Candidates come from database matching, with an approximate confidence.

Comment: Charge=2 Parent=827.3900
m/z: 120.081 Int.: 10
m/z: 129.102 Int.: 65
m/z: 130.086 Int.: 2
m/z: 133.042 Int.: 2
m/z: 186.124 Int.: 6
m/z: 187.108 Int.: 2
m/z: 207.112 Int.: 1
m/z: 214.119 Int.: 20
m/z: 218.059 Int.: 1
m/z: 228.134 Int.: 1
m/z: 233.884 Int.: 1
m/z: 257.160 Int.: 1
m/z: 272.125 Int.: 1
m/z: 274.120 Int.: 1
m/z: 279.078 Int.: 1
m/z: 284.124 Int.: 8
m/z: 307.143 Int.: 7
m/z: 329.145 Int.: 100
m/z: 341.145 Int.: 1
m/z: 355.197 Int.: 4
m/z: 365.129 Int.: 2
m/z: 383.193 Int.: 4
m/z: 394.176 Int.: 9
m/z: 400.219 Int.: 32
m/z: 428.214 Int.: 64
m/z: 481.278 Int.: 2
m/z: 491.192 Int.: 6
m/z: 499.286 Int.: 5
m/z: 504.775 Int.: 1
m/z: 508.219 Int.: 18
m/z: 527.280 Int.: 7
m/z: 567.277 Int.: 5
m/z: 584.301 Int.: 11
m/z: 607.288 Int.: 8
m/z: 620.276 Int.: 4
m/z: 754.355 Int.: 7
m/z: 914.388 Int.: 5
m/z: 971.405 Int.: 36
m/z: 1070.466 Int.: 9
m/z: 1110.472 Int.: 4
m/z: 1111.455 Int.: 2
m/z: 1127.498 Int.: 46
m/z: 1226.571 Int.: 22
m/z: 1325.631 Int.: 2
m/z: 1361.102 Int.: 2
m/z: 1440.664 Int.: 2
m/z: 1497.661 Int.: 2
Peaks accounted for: y(2) 307.143, y(3) 394.176, y(4) 508.219, y(5) 607.288, y(6) 754.355, y(7) 914.388, y(8) 971.405, y(9) 1070.466, y(10) 1127.498, y(11) 1226.571, y(12) 1325.631, y(13) 1440.664, b(2) 214.119, b(3) 329.145, b(4) 428.214, b(5) 527.280, b(6) 584.301, y(1)-NH3 130.086, y(4)-NH3 491.192, y(10)-NH3 1110.472, a(1) 129.102, a(2) 186.124, a(4) 400.219, a(5) 499.286, int. GC[+57.0215] 218.059, int. GDV 272.125, int. GC[+57.0215]F 365.129, immonium F 120.081, immonium C(cam) 133.042
Leading candidate: [+57.0215]-VGDVVGVGC[+57.0215]FVNSC[+57.0215]K (favoured, 70%)

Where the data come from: The sample: organism: Helicobacter pylori. The enzyme used for digestion was trypsin.